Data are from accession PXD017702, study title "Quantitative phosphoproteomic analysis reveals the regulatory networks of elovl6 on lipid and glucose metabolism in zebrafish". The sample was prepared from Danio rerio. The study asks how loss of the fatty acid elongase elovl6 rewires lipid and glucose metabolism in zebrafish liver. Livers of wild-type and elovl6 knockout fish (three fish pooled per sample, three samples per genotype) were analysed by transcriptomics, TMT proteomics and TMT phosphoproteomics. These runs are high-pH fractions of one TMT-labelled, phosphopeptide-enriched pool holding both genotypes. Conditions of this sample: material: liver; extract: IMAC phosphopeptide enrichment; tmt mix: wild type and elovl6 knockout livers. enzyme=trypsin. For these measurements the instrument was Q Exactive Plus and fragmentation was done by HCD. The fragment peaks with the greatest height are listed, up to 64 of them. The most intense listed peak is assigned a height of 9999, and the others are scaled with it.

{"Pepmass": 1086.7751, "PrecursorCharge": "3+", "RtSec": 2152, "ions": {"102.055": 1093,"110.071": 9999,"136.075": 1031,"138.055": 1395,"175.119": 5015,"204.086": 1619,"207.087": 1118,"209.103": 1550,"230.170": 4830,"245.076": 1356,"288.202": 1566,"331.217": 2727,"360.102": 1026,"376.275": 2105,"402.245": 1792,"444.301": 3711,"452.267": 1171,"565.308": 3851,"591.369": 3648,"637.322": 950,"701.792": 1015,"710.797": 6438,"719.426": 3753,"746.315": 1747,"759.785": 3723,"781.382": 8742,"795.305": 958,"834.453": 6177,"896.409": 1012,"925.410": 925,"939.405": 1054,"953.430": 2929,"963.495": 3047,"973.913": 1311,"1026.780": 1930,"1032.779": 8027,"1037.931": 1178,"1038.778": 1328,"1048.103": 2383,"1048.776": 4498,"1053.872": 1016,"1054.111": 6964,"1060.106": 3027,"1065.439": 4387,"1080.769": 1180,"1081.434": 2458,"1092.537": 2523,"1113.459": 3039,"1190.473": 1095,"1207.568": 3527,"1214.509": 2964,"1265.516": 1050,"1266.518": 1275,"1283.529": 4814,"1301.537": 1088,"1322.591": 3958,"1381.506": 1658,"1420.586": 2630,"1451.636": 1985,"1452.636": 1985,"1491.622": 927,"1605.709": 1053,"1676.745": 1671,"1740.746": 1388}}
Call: [TMT6plex]-TLFQDEEDDEM[Oxidation]AAHS[Phospho]TC[Carbamidomethyl]GDSEYNLR [high, 98%]
PTMs: a TMT 6/10/11-plex tag on the N-terminus, oxidation on M11, phosphorylation on S15 and carbamidomethylation on C17
Elemental formula: C127[13C]4H198N34[15N]O56PS2
Share of listed intensity explained: 77%
Bonds covered: 22 of 24
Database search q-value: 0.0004
Observed mass: 3257.303 Da
Order taken from the database: M11-A12, S20-E21
Fragment matches: 102.055 [imm(E)] | 110.071 [imm(H)] | 136.075 [imm(Y)] | 175.119 [y1] | 209.103 [int(AH)] | 230.170 [cleaved tag] | 245.076 [int(DE)] | 288.202 [y2] | 331.217 [b1] | 360.102 [int(EDD)] | 402.245 [y3] | 444.301 [b2] | 565.308 [y4] | 591.369 [b3] | 710.797 [y12-H3PO4^2+] | 719.426 [b4] | 746.315 [y13-H3PO4^2+] | 759.785 [y12^2+] | 781.382 [y6] | 795.305 [y13^2+] | 834.453 [b5] | 896.409 [y7] | 939.405 [b14^2+] | 953.430 [y8] | 963.495 [b6] | 973.913 [b15-H3PO4^2+] | 1054.111 [precursor-H3PO4^3+] | 1065.439 [precursor-CH4SO^3+] | 1080.769 [precursor-H2O^3+] | 1092.537 [b7] | 1113.459 [y9] | 1190.473 [b19-H3PO4^2+] | 1207.568 [b8] | 1214.509 [y10] | 1283.529 [y11-H3PO4] | 1322.591 [b9] | 1381.506 [y11] | 1420.586 [y12-H3PO4] | 1451.636 [b10] | 1452.636 [b10 isotope] | 1491.622 [y13-H3PO4] | 1605.709 [b12-CH4SO] | 1676.745 [b13-CH4SO] | 1740.746 [b13]